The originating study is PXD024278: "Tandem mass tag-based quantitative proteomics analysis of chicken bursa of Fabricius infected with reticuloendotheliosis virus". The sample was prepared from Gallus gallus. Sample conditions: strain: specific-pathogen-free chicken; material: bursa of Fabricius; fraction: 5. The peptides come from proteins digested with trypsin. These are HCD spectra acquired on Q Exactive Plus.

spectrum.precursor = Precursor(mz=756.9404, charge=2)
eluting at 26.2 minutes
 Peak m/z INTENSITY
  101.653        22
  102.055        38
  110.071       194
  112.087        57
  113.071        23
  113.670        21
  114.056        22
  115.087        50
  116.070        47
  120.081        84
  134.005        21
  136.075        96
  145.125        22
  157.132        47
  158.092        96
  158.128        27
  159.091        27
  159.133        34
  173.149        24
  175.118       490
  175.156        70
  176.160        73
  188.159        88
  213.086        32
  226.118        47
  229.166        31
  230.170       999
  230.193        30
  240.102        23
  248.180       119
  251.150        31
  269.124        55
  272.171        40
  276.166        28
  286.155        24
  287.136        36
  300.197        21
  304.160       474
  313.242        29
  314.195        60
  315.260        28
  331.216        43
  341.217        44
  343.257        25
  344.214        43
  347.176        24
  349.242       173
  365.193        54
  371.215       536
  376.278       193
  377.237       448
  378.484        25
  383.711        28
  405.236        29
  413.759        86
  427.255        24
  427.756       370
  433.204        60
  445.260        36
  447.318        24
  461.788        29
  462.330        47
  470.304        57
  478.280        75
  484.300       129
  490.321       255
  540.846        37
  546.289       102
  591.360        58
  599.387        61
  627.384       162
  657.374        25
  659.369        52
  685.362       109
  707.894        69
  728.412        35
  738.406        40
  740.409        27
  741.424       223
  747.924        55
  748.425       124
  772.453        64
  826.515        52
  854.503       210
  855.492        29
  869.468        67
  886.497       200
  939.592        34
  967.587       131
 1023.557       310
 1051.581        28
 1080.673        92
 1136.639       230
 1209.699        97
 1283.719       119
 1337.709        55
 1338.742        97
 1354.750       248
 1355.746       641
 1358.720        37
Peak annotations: 102.055 is imm E, 110.071 is imm H, 112.087 is imm R-NH3, 120.081 is imm F, 158.092 is y1-NH3, 175.118 is y1, 230.170 is intact tag, 251.150 is int LH, 286.155 is y2-H2O, 287.136 is y2-NH3, 304.160 is y2, 341.217 is int NLI, 349.242 is a1, 365.193 is int LHN, 377.237 is b1, 427.756 is b5++, 433.204 is y3, 462.330 is a2, 484.300 is b6++, 490.321 is b2, 540.846 is b7++, 546.289 is y4, 599.387 is a3, 627.384 is b3, 659.369 is y5, 741.424 is b4, 747.924 is prec-H2O++, 748.425 is prec-NH3++, 772.453 is y6, 826.515 is a5, 854.503 is b5, 869.468 is y7-NH3, 886.497 is y7, 939.592 is a6, 967.587 is b6, 1023.557 is y8, 1080.673 is b7, 1136.639 is y9, 1209.699 is b8, 1338.742 is b9
Proposed peptide: (tmt)-FLHNLILEER, 99%
PTMs: a TMT 6/10/11-plex tag on the N-terminus
Error: -0.0 ppm
Species: Gallus gallus
Neutral mass: 1511.866 Da
Residues the ladder does not order: none